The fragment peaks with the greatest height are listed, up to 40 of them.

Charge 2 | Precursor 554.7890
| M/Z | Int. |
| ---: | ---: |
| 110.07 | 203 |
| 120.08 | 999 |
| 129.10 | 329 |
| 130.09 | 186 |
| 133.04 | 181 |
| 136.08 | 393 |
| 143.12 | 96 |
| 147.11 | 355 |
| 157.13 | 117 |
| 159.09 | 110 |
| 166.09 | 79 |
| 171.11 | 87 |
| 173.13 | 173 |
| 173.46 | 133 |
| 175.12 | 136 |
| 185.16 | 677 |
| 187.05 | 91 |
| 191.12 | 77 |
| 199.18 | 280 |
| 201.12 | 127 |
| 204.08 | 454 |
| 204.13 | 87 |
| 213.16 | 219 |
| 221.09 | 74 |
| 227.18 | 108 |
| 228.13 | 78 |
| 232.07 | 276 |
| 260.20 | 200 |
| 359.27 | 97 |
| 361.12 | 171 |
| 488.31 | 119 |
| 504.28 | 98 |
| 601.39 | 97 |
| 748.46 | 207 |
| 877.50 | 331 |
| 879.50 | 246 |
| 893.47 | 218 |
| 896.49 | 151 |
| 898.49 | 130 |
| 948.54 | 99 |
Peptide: C(cam)AEFIEVLK
Confidence in the match: 99%
Modifications: carbamidomethylation on C1 | Elemental formula: C50H81N11O15S | Mass error: +0.0 ppm | Measured neutral mass: 1107.563 Da | Termini: one end was not made by the enzyme | Stretches of unproven order: none
Assignments:
  120.08 immonium F
  129.10 y1-18
  130.09 y1-17
  133.04 a1
  147.11 y1
  185.16 VL-28 internal
  204.08 a2
  213.16 VL internal
  232.07 b2
  260.20 y2
  359.27 y3
  361.12 b3
  488.31 y4
  601.39 y5
  748.46 y6
  877.50 y7
  948.54 y8

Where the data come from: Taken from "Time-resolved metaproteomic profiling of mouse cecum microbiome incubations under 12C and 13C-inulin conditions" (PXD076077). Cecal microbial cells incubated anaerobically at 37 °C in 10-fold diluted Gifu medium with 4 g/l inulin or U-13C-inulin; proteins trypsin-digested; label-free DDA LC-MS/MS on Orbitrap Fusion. Enzyme used for proteolysis: trypsin. Mass spectrometer Orbitrap Fusion, fragmentation HCD.